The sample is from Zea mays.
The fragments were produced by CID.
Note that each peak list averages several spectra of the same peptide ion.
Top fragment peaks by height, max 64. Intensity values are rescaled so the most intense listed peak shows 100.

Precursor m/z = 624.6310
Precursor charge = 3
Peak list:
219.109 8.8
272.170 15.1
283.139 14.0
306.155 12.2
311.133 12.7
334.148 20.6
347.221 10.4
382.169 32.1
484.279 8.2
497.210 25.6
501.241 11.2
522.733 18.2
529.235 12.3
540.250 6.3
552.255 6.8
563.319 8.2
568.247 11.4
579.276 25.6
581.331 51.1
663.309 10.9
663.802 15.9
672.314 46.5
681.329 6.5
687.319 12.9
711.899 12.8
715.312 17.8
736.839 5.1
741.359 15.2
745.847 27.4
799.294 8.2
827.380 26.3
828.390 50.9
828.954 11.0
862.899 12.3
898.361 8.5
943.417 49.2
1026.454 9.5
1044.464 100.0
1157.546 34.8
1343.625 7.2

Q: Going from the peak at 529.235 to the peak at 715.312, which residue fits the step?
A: For a gap of 186.077, the match is tryptophan (W), with residue mass 186.079.

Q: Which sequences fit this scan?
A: FAYFWITDSC(cam)PHTVK
Conf.: secure
Next best: n/a

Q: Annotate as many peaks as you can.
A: 1044.464 (b8) | 581.331 (y5) | 828.390 (b6) | 943.417 (y8) | 672.314 (y11++) | 1157.546 (y10) | 382.169 (b3) | 745.847 (y12++) | 827.380 (y13++) | 497.210 (internal YFW) | 579.276 (y10++) | 334.148 (internal FW) | 522.733 (y9++) | 715.312 (b5) | 663.802 (y11-NH3++) | 741.359 (y6) | 283.139 (internal YF-CO) | 687.319 (a5) | 311.133 (internal YF) | 862.899 (y14++) | 529.235 (b4) | 306.155 (internal FW-CO) | 568.247 (internal AYFW) | 501.241 (a4) | 663.309 (y11-H2O++) | 347.221 (y3) | 1026.454 (b8-H2O) | 219.109 (b2) | 563.319 (y5-H2O) | 484.279 (y4) | 1343.625 (y11) | 736.839 (y12-H2O++)

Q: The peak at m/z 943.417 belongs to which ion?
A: At m/z 943.417 the ion is y8, which denotes the last 8 residues (DSCPHTVK), charge 1+.

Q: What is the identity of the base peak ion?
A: m/z 1044.464 is labelled b8, which refers to the first 8 residues (FAYFWITD), charge 1+.

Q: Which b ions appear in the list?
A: b2, b3, b4, b5, b6 and b8.

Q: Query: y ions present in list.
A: y3, y4, y5, y6, y8, y9, y10, y11, y12, y13 and y14.